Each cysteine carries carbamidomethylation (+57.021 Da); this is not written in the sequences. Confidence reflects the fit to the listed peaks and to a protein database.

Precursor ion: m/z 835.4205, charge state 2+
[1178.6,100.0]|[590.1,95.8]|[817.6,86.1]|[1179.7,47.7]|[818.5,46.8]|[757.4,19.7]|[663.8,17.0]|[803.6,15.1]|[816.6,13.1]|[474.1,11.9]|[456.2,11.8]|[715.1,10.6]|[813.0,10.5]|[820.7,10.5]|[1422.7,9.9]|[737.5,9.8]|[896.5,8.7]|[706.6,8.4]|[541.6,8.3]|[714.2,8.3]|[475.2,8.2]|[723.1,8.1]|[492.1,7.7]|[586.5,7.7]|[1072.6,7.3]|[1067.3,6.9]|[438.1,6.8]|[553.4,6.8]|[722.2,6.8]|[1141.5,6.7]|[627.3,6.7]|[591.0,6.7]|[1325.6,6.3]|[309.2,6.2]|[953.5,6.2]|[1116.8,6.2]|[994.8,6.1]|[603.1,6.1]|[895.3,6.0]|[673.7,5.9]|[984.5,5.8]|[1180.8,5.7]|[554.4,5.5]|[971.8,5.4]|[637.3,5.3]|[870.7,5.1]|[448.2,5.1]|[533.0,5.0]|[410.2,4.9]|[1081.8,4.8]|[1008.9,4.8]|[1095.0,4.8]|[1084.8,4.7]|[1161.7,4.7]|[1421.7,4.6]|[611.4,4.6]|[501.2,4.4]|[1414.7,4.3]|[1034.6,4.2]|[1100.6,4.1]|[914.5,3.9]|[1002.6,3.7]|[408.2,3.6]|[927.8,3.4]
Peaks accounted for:
y6: 586.5
y8 +GN: 757.4
y9 +L: 870.7
y10 +N: 984.5
y11 +P: 1081.8
y11^2: 541.6
y12 +P: 1178.6
y12^2: 590.1
y13^2 +M(+15.99): 663.8
y14^2 +T: 714.2
b4: 492.1
y12-17: 1161.7
b4-18: 474.1
b8-18: 895.3
b8-17: 896.5
b9-17: 953.5
b14-17: 1421.7
y12+i: 1179.7
Likeliest peptide: (+42.01)-SNTM(+15.99)PPNLGNAGLLGR
ID confidence: 70%
Neutral mass: 1668.826 Da

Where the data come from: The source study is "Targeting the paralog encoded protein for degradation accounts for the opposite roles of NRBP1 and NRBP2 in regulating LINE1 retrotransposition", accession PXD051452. The origin of the sample is Homo sapiens. Experimental condition: strain: MCF-7; material: cells; extract: immunoprecipitate, in-gel trypsin digest. Proteins were cut into peptides with trypsin. Low-resolution MS/MS; allow 0.5 m/z on fragment masses.